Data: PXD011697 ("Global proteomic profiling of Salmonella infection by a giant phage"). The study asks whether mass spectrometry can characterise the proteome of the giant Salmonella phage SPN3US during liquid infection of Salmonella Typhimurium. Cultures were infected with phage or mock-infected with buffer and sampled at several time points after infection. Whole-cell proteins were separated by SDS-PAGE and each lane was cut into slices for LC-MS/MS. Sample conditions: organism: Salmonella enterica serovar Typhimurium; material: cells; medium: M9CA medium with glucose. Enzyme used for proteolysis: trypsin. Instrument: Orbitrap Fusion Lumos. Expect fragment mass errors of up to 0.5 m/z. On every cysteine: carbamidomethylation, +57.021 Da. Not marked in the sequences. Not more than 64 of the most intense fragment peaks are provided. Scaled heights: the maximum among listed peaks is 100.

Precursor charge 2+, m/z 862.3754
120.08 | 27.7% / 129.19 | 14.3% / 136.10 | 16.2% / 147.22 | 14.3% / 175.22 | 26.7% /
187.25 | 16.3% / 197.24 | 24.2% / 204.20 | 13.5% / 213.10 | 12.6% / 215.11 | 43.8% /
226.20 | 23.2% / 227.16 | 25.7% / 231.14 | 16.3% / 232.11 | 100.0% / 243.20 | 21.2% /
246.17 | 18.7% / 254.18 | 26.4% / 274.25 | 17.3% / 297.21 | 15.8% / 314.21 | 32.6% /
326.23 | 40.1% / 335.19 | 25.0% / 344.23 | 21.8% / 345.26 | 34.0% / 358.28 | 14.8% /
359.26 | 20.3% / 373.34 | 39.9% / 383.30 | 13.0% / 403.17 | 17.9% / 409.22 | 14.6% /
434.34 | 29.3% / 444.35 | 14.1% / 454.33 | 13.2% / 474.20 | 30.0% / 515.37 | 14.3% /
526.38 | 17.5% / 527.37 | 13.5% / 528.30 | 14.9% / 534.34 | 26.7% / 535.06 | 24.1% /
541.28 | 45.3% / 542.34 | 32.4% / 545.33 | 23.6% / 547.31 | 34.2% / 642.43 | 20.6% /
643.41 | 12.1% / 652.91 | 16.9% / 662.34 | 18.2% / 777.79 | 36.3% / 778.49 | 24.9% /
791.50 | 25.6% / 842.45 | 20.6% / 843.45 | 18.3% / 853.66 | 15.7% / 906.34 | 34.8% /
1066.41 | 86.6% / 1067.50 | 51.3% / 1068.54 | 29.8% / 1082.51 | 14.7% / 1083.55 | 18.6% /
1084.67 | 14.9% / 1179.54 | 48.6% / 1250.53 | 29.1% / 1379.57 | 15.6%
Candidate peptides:
  ACIEALCDEDIVCR	99%
Formula: C68H114N20O26S3 | Precursor mass error: -0.7 ppm | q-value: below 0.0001 | Order not shown by the fragments: A1-C2
Labelled peaks: 175.22 y1, 204.20 a2, 232.11 b2, 335.19 y2, 345.26 b3, 434.34 y3, 474.20 b4, 545.33 b5, 547.31 y4, 662.34 y5, 791.50 y6, 853.66 precursor-H2O^2+, 906.34 y7, 1066.41 y8, 1067.50 y8 isotope, 1179.54 y9, 1250.53 y10, 1379.57 y11